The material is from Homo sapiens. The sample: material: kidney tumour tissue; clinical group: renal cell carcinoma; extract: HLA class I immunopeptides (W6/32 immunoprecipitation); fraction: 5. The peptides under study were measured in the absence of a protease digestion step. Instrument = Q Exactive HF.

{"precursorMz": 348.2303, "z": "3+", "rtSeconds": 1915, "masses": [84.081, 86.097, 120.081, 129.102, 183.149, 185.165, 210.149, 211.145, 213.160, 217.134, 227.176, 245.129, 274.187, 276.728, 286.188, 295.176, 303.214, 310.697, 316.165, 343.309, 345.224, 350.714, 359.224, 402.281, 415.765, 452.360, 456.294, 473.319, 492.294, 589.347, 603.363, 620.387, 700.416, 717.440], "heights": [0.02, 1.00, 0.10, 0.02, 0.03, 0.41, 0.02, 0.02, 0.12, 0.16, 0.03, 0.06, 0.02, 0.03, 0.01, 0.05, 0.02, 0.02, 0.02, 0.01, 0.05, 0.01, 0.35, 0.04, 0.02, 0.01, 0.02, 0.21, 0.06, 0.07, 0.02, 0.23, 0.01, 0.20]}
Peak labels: {"303.214": "y2", "402.281": "y3", "473.319": "y4", "620.387": "y5", "310.697": "y5^2+", "717.440": "y6", "359.224": "y6^2+", "415.765": "y7^2+", "213.160": "b2", "129.102": "y1-H2O", "286.188": "y2-NH3", "456.294": "y4-NH3", "603.363": "y5-NH3", "700.416": "y6-NH3", "350.714": "y6-NH3^2+", "185.165": "a2", "183.149": "int(IP-CO)", "211.145": "int(IP)", "217.134": "int(PF-CO)", "245.129": "int(PF)", "316.165": "int(PFA)", "84.081": "K-NH3 immonium", "86.097": "L/I immonium", "120.081": "F immonium"}
First choice: LVIPFAVRK - 99%
Modifications: none | Molecular formula: C51H87N13O10 | Theoretical neutral mass: 1041.6699 Da | Precursor error: -0.8 ppm | Bond coverage: 6 of 8 | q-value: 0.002 | Source protein: Filamin-B (FLNB, O75369) | Protein positions: 1749-1757 | Organism: Homo sapiens | Residues whose order the peaks leave open: L1-V2, R8-K9